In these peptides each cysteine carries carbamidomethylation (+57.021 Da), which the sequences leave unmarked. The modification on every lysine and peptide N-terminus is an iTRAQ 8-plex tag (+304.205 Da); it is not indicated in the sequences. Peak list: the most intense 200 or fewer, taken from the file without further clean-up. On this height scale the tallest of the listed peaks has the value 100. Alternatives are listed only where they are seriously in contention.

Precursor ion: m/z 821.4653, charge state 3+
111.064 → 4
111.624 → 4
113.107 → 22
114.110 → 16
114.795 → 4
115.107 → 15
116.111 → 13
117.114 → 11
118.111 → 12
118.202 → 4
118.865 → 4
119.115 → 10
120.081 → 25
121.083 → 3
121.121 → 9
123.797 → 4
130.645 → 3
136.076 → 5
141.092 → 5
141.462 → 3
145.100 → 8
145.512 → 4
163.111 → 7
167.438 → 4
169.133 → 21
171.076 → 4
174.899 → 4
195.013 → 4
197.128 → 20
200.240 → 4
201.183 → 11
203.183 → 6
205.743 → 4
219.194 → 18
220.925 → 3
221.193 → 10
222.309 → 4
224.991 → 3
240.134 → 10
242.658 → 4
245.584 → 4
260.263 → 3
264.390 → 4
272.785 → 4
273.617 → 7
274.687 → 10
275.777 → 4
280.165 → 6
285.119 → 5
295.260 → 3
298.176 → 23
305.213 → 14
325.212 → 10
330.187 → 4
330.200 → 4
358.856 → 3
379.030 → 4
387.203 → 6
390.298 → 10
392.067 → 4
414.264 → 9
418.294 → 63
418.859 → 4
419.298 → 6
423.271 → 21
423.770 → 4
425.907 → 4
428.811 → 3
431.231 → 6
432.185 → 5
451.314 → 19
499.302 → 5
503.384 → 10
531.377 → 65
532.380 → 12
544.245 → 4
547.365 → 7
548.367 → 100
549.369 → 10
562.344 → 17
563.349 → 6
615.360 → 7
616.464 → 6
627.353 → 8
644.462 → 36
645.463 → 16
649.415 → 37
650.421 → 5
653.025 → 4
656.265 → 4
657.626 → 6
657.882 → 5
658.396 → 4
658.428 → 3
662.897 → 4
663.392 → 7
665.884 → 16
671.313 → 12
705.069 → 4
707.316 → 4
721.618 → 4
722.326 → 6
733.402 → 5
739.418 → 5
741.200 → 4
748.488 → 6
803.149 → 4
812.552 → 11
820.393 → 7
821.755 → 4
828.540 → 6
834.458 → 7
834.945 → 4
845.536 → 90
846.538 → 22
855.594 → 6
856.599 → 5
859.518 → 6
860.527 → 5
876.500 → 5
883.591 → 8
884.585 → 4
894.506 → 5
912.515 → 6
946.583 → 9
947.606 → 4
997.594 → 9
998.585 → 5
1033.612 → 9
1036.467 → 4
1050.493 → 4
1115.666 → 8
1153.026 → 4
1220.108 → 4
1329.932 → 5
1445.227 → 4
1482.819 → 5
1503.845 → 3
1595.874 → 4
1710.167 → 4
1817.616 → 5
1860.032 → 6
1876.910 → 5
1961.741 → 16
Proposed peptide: unidentified
Neutral mass: 2461.374 Da

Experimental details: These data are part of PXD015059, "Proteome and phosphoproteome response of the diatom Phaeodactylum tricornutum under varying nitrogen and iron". Sample organism: Phaeodactylum tricornutum. Mass spectrometer used: LTQ Orbitrap Velos.